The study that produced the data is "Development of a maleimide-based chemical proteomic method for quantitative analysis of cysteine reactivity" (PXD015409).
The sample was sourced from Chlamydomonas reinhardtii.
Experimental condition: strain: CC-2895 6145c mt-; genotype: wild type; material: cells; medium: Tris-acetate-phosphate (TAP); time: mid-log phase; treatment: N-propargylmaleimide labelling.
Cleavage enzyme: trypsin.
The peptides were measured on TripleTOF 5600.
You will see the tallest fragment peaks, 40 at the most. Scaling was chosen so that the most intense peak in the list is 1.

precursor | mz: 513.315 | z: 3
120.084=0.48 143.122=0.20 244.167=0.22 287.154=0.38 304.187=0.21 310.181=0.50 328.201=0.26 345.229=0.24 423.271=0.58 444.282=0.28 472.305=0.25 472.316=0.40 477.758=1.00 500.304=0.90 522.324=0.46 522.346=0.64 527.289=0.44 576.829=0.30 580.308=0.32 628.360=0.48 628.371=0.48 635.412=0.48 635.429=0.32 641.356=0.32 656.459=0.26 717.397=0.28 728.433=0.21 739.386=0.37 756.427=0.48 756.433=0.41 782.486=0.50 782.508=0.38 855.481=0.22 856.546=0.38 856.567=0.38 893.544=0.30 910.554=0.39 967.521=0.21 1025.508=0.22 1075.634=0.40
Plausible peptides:
1. FRPVQQFIVLYK (90%)
Calculated mass: 1536.8817 Da | Backbone bonds with an ion: 7 of 11 | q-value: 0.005 | Source protein: ABC transporter domain-containing protein (CHLRE_14g613950v5, A0A2K3CXF3) | Measured neutral mass: 1536.923 Da | Order not shown by the fragments: F1-V4, Y11-K12
Marked peaks:
310.181  y2
423.271  y3
522.324  y4
635.412  y5
782.486  y6
910.554  y7
500.304  b4
628.360  b5
756.427  b6
287.154  b2-NH3
739.386  b6-NH3
472.305  a4
120.084  Imm-F